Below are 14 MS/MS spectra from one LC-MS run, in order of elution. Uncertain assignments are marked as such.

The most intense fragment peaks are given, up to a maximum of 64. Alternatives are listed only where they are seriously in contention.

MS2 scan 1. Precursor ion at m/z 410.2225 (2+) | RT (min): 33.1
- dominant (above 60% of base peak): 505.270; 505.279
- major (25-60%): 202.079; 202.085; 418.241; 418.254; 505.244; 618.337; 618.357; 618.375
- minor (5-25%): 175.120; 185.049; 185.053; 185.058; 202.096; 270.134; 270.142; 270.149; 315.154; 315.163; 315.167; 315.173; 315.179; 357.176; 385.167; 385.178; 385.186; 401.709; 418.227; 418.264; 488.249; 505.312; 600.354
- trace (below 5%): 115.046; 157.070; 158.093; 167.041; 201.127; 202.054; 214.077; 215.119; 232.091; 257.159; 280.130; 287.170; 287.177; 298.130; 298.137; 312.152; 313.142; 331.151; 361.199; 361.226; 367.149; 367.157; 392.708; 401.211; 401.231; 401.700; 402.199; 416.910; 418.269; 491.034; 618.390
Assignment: SNISGSVR (confidence 98%)
Elemental formula: C32H58N12O13
Species: Chlamydomonas reinhardtii
Peak labels:
| m/z | ion |
|---|---|
| 505.270 | y5 |
| 418.241 | y4 |
| 618.357 | y6 |
| 202.085 | b2 |
| 385.167 | b4-NH3 |
| 185.058 | b2-NH3 |
| 401.709 | prec-NH3 2+ |
| 488.249 | y5-NH3 |
| 175.120 | y1 |
| 315.167 | b3 |
| 600.354 | y6-H2O |
| 158.093 | y1-NH3 |
| 232.091 | internal SGS |
| 257.159 | y2-NH3 |
| 287.170 | a3 |
| 298.137 | b3-NH3 |
| 361.226 | y3 |
| 401.211 | prec-H2O 2+ |
| 402.199 | b4 |

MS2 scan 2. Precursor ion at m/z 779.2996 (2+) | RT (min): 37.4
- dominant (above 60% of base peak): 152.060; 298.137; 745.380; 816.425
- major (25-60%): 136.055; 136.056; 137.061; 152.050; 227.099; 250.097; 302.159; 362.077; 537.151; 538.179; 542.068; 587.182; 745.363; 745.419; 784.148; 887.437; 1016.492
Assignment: S[Phospho]SGDDEAAPEAATEK (confidence 55%); SS[Phospho]GDDEAAPEAATEK (confidence 35%)
Too few site-determining ions to place the modification firmly.
Species: Chlamydomonas reinhardtii
Peak labels (first sequence):
| m/z | ion |
|---|---|
| 745.380 | y7 |
| 816.425 | y8 |
| 887.437 | y9 |
| 1016.492 | y10 |

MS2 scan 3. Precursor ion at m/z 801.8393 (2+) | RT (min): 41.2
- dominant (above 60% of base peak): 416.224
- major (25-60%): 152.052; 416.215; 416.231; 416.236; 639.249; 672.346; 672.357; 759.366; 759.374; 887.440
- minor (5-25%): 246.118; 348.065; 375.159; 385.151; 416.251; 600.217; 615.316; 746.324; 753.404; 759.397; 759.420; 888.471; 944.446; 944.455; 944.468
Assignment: EGS[Phospho]FGTGGASGAQPSGR (confidence 60%); EGSFGT[Phospho]GGASGAQPSGR (confidence 30%)
Too few site-determining ions to place the modification firmly.
Species: Chlamydomonas reinhardtii
Peak labels (first sequence):
| m/z | ion |
|---|---|
| 416.224 | y4 |
| 672.346 | y7 |
| 759.374 | y8 |
| 887.440 | y10 |
| 615.316 | y6 |
| 746.324 | b9-H3PO4 |
| 944.455 | y11 |

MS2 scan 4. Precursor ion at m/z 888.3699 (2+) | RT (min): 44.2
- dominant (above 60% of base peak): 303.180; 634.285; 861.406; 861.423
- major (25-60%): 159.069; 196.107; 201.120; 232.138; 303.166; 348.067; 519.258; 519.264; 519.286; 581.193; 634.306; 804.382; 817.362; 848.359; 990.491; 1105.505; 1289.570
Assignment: VTSTS[Phospho]DDEGGLDTDAGR (confidence 45%); VTS[Phospho]TSDDEGGLDTDAGR (confidence 20%); VTST[Phospho]SDDEGGLDTDAGR (confidence 20%)
Too few site-determining ions to place the modification firmly.
Species: Chlamydomonas reinhardtii
Peak labels (first sequence):
| m/z | ion |
|---|---|
| 861.406 | y9 |
| 303.180 | y3 |
| 634.285 | y6 |
| 201.120 | b2 |
| 232.138 | y2 |
| 519.258 | y5 |
| 804.382 | y8 |

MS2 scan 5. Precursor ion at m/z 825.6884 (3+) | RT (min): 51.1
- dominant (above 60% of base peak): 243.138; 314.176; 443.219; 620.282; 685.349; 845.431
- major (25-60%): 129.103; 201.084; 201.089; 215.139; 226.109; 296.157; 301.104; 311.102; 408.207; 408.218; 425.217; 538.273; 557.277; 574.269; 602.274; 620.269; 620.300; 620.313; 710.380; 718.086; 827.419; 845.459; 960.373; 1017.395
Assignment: ELAELM[Oxidation]AGGDS[Phospho]DDTEPKPDSSSK (confidence 75%); ELAELM[Oxidation]AGGDSDDT[Phospho]EPKPDSSSK (confidence 10%)
Too few site-determining ions to place the modification firmly.
Species: Chlamydomonas reinhardtii
Peak labels (first sequence):
| m/z | ion |
|---|---|
| 243.138 | b2 |
| 314.176 | b3 |
| 443.219 | b4 |
| 620.282 | y6 |
| 845.431 | y8 |
| 129.103 | y1-H2O |
| 201.089 | internal AE |
| 215.139 | a2 |
| 296.157 | b3-H2O |
| 408.207 | y4 |
| 538.273 | y10 2+ |
| 602.274 | y6-H2O |
| 710.380 | b7-CH4SO |
| 827.419 | y8-H2O |
| 960.373 | y18 2+ |

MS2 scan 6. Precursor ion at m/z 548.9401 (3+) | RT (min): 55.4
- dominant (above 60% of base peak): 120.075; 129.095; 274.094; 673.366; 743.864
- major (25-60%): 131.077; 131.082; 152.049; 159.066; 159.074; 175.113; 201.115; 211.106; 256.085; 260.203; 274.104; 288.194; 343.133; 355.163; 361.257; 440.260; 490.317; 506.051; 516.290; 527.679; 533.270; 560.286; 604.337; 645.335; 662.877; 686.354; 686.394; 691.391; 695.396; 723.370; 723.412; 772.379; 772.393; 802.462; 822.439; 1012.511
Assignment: TGDVM[Oxidation]ILKS[Phospho]DQTLK (confidence 45%); TGDVM[Oxidation]ILKSDQT[Phospho]LK (confidence 45%)
Too few site-determining ions to place the modification firmly.
Peak labels (first sequence):
| m/z | ion |
|---|---|
| 743.864 | y12 2+ |
| 131.082 | a2 |
| 159.074 | b2 |
| 274.104 | b3 |
| 355.163 | b4-H2O |
| 604.337 | y5 |
| 686.354 | y11 2+ |
| 772.379 | y13 2+ |
| 1012.511 | y8 |

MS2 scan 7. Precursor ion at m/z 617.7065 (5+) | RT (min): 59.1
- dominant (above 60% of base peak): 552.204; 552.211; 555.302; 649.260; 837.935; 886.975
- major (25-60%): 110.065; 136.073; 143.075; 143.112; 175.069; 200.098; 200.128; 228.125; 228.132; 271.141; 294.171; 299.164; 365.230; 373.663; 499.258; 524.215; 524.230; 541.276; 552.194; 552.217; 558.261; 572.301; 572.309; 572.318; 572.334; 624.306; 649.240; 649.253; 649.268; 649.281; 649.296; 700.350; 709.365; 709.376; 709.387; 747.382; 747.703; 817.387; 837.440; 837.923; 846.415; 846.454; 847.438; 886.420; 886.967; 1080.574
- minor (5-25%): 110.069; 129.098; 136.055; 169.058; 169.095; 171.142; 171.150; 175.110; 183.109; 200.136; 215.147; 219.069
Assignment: SSS[Phospho]PLPPVAAGAVVAEAPRS[Phospho]PHHHSGPVGR (confidence 45%); S[Phospho]SSPLPPVAAGAVVAEAPRS[Phospho]PHHHSGPVGR (confidence 5%); SS[Phospho]SPLPPVAAGAVVAEAPRS[Phospho]PHHHSGPVGR (confidence 5%)
Too few site-determining ions to place the modification firmly.
Peak labels (first sequence):
| m/z | ion |
|---|---|
| 552.204 | b5 |
| 649.260 | b6 |
| 524.215 | a5 |
| 572.318 | y6 |
| 175.069 | b2 |
| 624.306 | y17 3+ |
| 709.376 | y7 |
| 886.420 | y16 2+ |
| 886.967 | y17-H3PO4 2+ |
| 110.069 | immonium H |

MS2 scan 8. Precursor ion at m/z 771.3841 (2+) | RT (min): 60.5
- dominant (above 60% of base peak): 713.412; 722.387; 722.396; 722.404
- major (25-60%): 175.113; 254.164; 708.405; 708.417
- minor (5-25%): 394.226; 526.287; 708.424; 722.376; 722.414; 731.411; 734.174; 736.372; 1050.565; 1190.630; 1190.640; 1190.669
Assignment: RPAS[Phospho]NLDAYVVTR (confidence 90%)
Elemental formula: C63H105N20O23P
Peak labels:
| m/z | ion |
|---|---|
| 722.387 | prec-H3PO4 2+ |
| 254.164 | b2 |
| 708.405 | y6 |
| 394.226 | b4-H3PO4 |
| 736.372 | b7-H3PO4 |
| 1050.565 | y9 |
| 1190.630 | y11-H3PO4 |

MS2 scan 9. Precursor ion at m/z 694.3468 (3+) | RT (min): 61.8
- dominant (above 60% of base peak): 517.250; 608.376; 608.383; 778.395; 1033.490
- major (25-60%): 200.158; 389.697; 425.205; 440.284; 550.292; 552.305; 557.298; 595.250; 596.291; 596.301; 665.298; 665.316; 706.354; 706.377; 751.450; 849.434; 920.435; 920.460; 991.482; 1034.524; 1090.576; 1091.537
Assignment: KAS[Phospho]IANLAAAGPTEPAT[Phospho]PIK (confidence 90%)
Elemental formula: C85H147N23O33P2
Species: Chlamydomonas reinhardtii
Peak labels:
| m/z | ion |
|---|---|
| 1033.490 | y9 |
| 517.250 | y9 2+ |
| 608.376 | y6-H3PO4 |
| 778.395 | b7 |
| 389.697 | b7 2+ |
| 425.205 | internal PTEP |
| 440.284 | y4-H3PO4 |
| 665.298 | b6 |
| 706.354 | y6 |
| 751.450 | b8-H3PO4 |
| 849.434 | b8 |
| 920.460 | b9 |
| 991.482 | b10 |

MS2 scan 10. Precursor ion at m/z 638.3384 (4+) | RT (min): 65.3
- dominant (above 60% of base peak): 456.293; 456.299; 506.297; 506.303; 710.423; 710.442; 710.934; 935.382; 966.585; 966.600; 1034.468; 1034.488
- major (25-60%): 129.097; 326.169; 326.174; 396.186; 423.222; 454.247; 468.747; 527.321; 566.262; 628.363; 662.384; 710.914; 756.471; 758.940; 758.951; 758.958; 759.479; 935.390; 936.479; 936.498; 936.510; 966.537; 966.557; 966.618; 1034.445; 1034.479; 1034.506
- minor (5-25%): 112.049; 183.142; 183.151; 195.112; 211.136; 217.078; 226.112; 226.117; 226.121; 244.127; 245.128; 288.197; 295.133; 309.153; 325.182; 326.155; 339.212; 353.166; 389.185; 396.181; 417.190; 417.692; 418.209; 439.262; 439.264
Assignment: T[Phospho]PQSPKTDVPPLDKPLQTAPALR (confidence 75%); TPQS[Phospho]PKTDVPPLDKPLQTAPALR (confidence 10%)
Too few site-determining ions to place the modification firmly.
Species: Chlamydomonas reinhardtii
Peak labels (first sequence):
| m/z | ion |
|---|---|
| 506.297 | y14 3+ |
| 966.585 | y9 |
| 456.293 | y4 |
| 710.423 | y13 2+ |
| 326.174 | internal PLD |
| 758.951 | y14 2+ |
| 1034.445 | b9 |
| 396.186 | b4-H3PO4 |
| 423.222 | internal PPLD |
| 468.747 | b9-H3PO4 2+ |
| 527.321 | y5 |
| 566.262 | b10 2+ |
| 935.390 | b8 |
| 936.479 | b9-H3PO4 |
| 288.197 | y2 |
| 309.153 | b3-H3PO4 |
| 439.264 | y4-NH3 |

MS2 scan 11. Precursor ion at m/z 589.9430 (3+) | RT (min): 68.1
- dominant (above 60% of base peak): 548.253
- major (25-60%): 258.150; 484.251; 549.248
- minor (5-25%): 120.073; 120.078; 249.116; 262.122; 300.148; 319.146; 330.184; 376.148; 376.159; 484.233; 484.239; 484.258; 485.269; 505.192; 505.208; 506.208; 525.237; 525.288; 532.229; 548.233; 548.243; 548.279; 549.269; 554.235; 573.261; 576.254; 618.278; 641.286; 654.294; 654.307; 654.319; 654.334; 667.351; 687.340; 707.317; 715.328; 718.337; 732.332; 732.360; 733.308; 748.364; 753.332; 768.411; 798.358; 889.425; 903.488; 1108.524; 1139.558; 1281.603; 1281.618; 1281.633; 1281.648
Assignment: IM[Oxidation]DEINFGNGLPEM[Oxidation]R (confidence 90%)
Elemental formula: C74H118N20O26S2
Species: Chlamydomonas reinhardtii
Peak labels:
| m/z | ion |
|---|---|
| 548.253 | y4 |
| 484.251 | y4-CH4SO |
| 120.078 | immonium F |
| 505.192 | b4 |
| 732.332 | b6 |
| 376.148 | b3 |
| 376.159 | internal FGNG |
| 618.278 | b5 |
| 889.425 | y8 |

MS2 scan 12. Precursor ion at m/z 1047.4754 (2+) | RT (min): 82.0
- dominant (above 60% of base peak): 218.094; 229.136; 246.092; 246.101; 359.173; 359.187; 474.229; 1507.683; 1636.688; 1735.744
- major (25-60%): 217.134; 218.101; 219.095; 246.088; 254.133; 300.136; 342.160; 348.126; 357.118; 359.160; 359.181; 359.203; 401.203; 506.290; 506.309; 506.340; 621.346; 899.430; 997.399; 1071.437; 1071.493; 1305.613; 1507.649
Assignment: NMLVESDYAGDDYDLFAR (confidence 90%)
Elemental formula: C91H132N22O33S
Species: Chlamydomonas reinhardtii
Peak labels:
| m/z | ion |
|---|---|
| 218.094 | a2 |
| 246.092 | b2 |
| 359.173 | b3 |
| 1636.688 | y14 |
| 1735.744 | y15 |
| 506.309 | y4 |
| 621.346 | y5 |
| 899.430 | y7 |
| 1071.493 | y9 |
| 1507.649 | y13 |

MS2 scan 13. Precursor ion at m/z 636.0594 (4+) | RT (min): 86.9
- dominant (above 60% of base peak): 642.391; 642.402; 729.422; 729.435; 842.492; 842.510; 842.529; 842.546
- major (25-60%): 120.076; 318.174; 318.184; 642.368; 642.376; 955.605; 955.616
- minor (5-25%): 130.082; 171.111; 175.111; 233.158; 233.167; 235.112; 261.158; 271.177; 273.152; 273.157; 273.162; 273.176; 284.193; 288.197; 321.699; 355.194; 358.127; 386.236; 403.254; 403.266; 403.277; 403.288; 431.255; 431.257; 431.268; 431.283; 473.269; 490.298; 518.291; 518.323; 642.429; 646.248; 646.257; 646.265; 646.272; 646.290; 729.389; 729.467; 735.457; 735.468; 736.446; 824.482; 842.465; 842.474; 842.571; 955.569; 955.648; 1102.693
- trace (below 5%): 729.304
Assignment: M[Oxidation]DQNVFALLGDDENADPHVLAAK[Acetyl] (confidence 25%); [Acetyl]-M[Oxidation]DQNVFALLGDDENADPHVLAAK (confidence 20%)
Too few site-determining ions to place the modification firmly.
Peak labels (first sequence):
| m/z | ion |
|---|---|
| 473.269 | y9-H2O 2+ |
Likely co-fragmented peptide: GLFIISPTGVLR [z=2] - b3 318.184, b4 431.268, y6 642.391, y7 729.422, y8 842.510

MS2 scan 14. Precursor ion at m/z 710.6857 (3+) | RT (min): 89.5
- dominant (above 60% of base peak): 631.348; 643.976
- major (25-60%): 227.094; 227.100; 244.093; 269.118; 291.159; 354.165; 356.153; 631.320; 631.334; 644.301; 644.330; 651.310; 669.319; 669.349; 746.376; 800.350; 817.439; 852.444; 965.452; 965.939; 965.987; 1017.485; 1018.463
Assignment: LSPEEIAEMIAEADPDKSGK (confidence 90%)
Elemental formula: C90H148N22O35S
Species: Chlamydomonas reinhardtii
Peak labels:
| m/z | ion |
|---|---|
| 643.976 | y18 3+ |
| 631.320 | y12 2+ |
| 631.334 | y6 |
| 669.349 | b6 |
| 746.376 | y7 |
| 965.452 | y18 2+ |
| 1017.485 | y10 |

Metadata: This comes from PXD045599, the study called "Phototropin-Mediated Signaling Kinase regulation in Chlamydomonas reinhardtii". In terms of species, the sample is from Chlamydomonas reinhardtii. Phosphoproteomics of Chlamydomonas reinhardtii wild type and phototropin mutant cells to find kinases in the phototropin signaling pathway. Cells were dark acclimated and then exposed to blue light. Proteins were cut into peptides with trypsin. Recorded on TripleTOF 5600.